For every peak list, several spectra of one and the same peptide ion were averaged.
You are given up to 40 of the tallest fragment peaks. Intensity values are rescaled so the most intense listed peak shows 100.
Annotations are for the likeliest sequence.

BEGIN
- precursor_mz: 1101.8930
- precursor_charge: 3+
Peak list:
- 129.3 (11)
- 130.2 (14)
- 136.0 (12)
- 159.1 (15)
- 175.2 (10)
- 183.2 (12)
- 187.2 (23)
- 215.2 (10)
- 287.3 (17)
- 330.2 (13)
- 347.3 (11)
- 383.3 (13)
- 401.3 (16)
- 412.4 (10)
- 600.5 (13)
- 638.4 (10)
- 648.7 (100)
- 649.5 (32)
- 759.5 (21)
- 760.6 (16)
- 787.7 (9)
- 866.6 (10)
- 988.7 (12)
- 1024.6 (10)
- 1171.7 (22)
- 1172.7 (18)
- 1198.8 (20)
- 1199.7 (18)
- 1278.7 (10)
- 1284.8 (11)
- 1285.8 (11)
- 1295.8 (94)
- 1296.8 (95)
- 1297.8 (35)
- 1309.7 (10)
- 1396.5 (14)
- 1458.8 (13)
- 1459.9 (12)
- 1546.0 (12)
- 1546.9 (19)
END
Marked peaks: 175.2: y1 | 347.3: y3 | 759.5: y7 | 988.7: y9 | 1198.8: y11 | 1295.8: y12 | 648.7: y12^2+ | 1458.8: y13 | 1546.0: y14 | 866.6: y15^2+ | 412.4: b4 | 1171.7: b11 | 1284.8: b12 | 330.2: y3-NH3 | 1278.7: y12-NH3 | 638.4: b6-H2O | 129.3: a2 | 159.1: Imm-W | 1172.7: b11 iso1 | 1199.7: y11 iso1 | 1285.8: b12 iso1 | 1296.8: y12 iso1 | 1459.9: y13 iso1
Proposed peptide: GVVRPFTGLEDISNSWSYPPLNDAIEVATR (high)
Modifications: none; Molecular formula: C148H227N39O47; Share of listed intensity explained: 67%; Cleavages seen: 12 of 29; Stretches of unproven order: G1-R4, P5-D11, S13-S15, P20-L21, N22-D23, A24-V27, A28-T29

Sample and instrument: This sample is of Zea mays origin. MS2 fragmentation method: HCD. The fragment scans are low resolution (about ±0.5 m/z).